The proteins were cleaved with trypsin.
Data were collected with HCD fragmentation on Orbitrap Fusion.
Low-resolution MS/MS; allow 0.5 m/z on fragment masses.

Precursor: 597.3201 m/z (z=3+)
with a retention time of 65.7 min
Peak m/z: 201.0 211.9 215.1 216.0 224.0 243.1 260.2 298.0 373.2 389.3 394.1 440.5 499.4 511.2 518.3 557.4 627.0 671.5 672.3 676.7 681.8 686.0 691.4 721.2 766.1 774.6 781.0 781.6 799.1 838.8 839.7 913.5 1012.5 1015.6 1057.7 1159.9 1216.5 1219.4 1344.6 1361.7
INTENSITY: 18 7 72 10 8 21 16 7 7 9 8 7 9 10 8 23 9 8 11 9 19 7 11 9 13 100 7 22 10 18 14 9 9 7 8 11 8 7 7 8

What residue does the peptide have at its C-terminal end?
Residue: lysine (K).

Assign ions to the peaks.
260.2 is y2 +LK; 373.2 is y3 +L; 557.4 is y5 +PS; 671.5 is y6 +N; 913.5 is y8 +NK; 1012.5 is y9 +V; 1361.7 is y12 +SDF; 681.8 is y12++; 774.6 is y13++ +W; 838.8 is y14++ +E; 243.1 is b2 +LE; 766.1 is b13++; 672.3 is y12-H2O++; 215.1 is a2

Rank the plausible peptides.
LEWSDFVNKNPSLLK (near certain)

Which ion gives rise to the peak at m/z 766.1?
m/z 766.1 is due to b13++, that is, the first 13 residues (LEWSDFVNKNPSL), charge 2+.

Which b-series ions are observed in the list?
b2 and b13.

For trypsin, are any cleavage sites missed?
The missed-cleavage count is 1, with no cut after K9.